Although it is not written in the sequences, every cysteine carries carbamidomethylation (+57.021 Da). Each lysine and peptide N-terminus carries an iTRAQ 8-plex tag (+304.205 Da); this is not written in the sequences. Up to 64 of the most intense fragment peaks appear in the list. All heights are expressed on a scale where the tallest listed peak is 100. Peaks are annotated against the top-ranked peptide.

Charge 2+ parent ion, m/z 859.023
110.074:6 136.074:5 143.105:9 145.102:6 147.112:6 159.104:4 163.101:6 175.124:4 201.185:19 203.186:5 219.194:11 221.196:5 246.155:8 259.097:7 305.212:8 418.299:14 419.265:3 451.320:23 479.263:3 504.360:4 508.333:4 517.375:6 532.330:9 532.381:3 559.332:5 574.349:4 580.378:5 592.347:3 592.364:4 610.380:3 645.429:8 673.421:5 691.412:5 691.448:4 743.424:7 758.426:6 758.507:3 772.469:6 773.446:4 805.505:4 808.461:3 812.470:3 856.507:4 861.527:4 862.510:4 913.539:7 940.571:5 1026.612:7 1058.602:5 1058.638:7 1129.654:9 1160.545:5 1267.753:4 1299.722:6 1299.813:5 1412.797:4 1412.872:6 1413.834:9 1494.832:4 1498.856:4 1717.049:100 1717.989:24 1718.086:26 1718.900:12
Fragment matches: 451.320 = y1 +K | 743.424 = y3 +YE | 856.507 = y4 +I | 913.539 = y5 +G | 1026.612 = y6 +L | 1299.722 = y9 +SSV | 418.299 = b1 +L | 592.364 = b3 +SS | 861.527 = b6 +VLG | 574.349 = b3-H2O | 673.421 = b4-H2O | 136.074 = Y immonium | 305.212 = cleaved tag
Peptide: LSSVLGIYEK, 99%
Mods: only the fixed ones
Theoretical neutral mass: 1716.0283 Da
Intensity explained: 19%
Bond coverage: 7 of 9
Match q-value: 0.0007
Neutral mass: 1716.031 Da
Stretches of unproven order: Y8-E9

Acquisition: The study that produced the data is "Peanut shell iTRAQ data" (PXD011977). The sample derives from Arachis hypogaea. Sample conditions: run type: fraction series; material: shell; extract: high-pH reversed-phase peptide fraction; itraq channels: mixed treatment conditions. Cleavage enzyme: trypsin. Acquisition was done on TripleTOF 5600.